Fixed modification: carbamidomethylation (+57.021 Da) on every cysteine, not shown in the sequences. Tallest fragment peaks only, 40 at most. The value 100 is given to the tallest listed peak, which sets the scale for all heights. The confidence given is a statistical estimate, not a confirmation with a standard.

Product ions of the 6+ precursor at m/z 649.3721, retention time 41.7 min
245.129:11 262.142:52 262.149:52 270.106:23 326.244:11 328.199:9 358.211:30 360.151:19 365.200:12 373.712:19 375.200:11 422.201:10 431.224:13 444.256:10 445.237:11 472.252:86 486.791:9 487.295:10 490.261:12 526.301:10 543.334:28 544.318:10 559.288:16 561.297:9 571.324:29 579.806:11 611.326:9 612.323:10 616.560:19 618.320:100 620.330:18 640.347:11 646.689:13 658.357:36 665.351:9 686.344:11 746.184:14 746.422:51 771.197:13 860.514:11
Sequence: VSPFLNVGPGDFLVHHAIALGLHTTVLILIKGAIDSR
Confidence: 90%
Alternative assignments: n/a
PTMs: none | Chemical formula: C181H292N48O47 | Theoretical neutral mass: 3890.1934 Da | Error: -1.2 ppm | Intensity explained: 71% | Protein match: photosystem I (psaB, D9IXI4) | Position in protein: 914-950 | Observed mass: 3890.189 Da
Assignments: 245.129 y2-NH3 | 262.149 y2 | 270.106 int PGD | 326.244 int VLI | 358.211 int PFL | 360.151 y3-NH3 | 365.200 y7-NH3++ | 373.712 y7++ | 375.200 int FLN | 431.224 b4 | 472.252 y4-H2O | 486.791 y9++ | 487.295 y9++ isotope | 490.261 y4 | 526.301 b5-H2O | 543.334 y10++ | 544.318 b5 | 561.297 y5 | 571.324 int PFLNV | 618.320 y6 | 640.347 b6-H2O | 658.357 b6 | 746.422 y7

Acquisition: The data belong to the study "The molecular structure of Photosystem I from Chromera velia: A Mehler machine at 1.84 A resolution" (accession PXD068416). The biological material was derived from Chromera velia. Recorded for this sample: extract: in-gel tryptic digest. The protein sample was treated with trypsin for digestion. MS/MS acquired on timsTOF SCP.